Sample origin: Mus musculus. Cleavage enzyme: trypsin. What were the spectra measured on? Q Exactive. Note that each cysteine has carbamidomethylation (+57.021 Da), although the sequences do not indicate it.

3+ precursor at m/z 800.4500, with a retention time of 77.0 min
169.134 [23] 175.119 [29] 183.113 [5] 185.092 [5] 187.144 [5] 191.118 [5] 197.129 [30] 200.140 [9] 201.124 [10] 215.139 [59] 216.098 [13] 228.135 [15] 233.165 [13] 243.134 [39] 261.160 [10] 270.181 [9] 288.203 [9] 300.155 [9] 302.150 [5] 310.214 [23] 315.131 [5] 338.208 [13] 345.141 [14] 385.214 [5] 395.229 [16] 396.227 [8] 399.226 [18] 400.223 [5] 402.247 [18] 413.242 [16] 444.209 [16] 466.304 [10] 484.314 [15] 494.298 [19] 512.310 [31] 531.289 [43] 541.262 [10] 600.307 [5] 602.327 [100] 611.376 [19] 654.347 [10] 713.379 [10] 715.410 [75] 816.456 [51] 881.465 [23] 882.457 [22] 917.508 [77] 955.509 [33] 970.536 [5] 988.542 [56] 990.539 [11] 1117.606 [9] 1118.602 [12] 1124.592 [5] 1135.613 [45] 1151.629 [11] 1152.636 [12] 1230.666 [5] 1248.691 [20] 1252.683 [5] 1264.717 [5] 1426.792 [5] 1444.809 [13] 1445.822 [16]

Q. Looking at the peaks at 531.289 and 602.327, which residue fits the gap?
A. Gap: 71.038 | Match: alanine (A) | Residue mass: 71.037

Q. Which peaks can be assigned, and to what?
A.
ion	m/z
y_1	175.119
y_2	288.203
y_3	402.247
y_4	531.289
y_5	602.327
y_6	715.410
y_7	816.456
y_8	917.508
y_9	988.542
y_10	1135.613
y_11	1248.691
y_13	1444.809
b_2	243.134
b_4	413.242
b_5	512.310
b_6	611.376
b_9	955.509
b_11	1151.629
b_12	1264.717
y_7-NH3^2	400.223
y_9-H2O	970.536
y_10-H2O	1117.606
y_13-H2O	1426.792
b_3-H2O	338.208
b_4-H2O	395.229
b_5-H2O	494.298
a_2	215.139
a_5	484.314
internal PV-CO	169.134
internal PV	197.129
internal NI-CO	200.140
internal SQ	216.098
internal NI	228.135
internal LF-CO	233.165
internal LF	261.160
internal IGV	270.181
internal PVL	310.214
internal AEN	315.131
internal SQE	345.141
internal VSQE	444.209
y_10-H2O iso1	1118.602
b_11 iso1	1152.636
y_13 iso1	1445.822

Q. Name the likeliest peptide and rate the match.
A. EIIGVVSQEPVLFATTIAENIR, 99%